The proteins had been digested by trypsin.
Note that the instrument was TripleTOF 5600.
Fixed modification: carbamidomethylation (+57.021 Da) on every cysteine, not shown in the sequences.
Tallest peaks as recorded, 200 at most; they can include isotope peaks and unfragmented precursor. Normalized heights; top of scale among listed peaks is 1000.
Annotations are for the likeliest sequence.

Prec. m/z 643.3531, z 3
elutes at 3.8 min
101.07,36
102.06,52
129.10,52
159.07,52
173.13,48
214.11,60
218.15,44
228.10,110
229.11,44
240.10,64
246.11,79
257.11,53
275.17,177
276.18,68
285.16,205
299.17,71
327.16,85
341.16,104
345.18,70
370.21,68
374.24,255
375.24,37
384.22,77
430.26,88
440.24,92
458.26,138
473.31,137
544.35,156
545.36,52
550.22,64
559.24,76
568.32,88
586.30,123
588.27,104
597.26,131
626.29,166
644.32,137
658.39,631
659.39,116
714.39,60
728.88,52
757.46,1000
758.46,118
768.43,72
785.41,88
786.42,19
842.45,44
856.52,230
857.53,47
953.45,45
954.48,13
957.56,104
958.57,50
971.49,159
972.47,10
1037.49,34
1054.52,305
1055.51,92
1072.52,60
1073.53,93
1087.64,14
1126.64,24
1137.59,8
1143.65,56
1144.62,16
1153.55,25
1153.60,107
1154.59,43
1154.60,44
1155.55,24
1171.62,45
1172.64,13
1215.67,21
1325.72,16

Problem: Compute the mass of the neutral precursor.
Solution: The m/z less the proton mass (1.00728), all multiplied by 3, is 1927.037 Da.

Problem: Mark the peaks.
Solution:
- 218.15: y2 +AK
- 275.17: y3 +G
- 374.24: y4 +V
- 473.31: y5 +V
- 544.35: y6 +A
- 658.39: y7 +N
- 757.46: y8 +V
- 856.52: y9 +V
- 957.56: y10 +T
- 1143.65: y12 +GE
- 159.07: b2 +TG
- 345.18: b4 +SV
- 458.26: b5 +L
- 714.39: b7 +QQ
- 785.41: b8 +A
- 842.45: b9 +G
- 971.49: b10 +E
- 1072.52: b11 +T
- 129.10: y1-H2O
- 1325.72: y14-NH3
- 228.10: b3-H2O
- 440.24: b5-H2O
- 568.32: b6-H2O
- 953.45: b10-H2O
- 1054.52: b11-H2O
- 1055.51: b11-NH3
- 1153.60: b12-H2O
- 1154.59: b12-NH3
- 285.16: internal VNA
- 384.22: internal VVNA
- 102.06: immonium E
- 375.24: y4 iso1
- 659.39: y7 iso1
- 758.46: y8 iso1
- 786.42: b8 iso1
- 857.53: y9 iso1
- 958.57: y10 iso1
- 1154.60: b12-H2O iso1

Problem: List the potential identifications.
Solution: {"TGSVLQQAGETVVNAVVGAK": 0.99}